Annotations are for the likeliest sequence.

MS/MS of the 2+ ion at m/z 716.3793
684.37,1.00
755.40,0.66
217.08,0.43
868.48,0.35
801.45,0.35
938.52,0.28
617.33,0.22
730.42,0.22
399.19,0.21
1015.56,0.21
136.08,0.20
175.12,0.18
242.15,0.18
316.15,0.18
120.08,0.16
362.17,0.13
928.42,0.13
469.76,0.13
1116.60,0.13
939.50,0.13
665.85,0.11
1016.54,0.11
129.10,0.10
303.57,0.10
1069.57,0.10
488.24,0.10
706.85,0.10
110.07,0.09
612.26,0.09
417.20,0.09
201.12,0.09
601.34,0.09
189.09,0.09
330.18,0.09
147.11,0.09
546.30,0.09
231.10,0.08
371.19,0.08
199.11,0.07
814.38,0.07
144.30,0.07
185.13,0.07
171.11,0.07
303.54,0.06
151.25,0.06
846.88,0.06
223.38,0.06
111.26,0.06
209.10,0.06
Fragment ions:
y2 +PD	231.10
y4 +TR	488.24
y6 +PV	684.37
y7 +A	755.40
y8 +L	868.48
y9 +F	1015.56
y10 +T	1116.60
b2 +SE	217.08
b3 +V	316.15
b4 +T	417.20
b4-H2O	399.19
a2	189.09
internal LA	185.13
internal VT	201.12
immonium F	120.08
ID: SEVTFLAPVTRPD
Match confidence: 0.99
Alternatives: -
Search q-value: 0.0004
Cleavage: one end was not made by the enzyme
Order not fixed by the main ion series: S1-E2, P8-V9, T10-R11, P12-D13

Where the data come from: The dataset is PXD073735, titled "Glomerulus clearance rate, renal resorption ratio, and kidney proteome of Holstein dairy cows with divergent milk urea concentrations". Source species: Bos taurus. The sample: strain: German Holstein; material: kidney cortex and medulla; medium: total mixed ration, 15% crude protein. Digestion enzyme: trypsin. Instrument for these spectra: Q Exactive HF.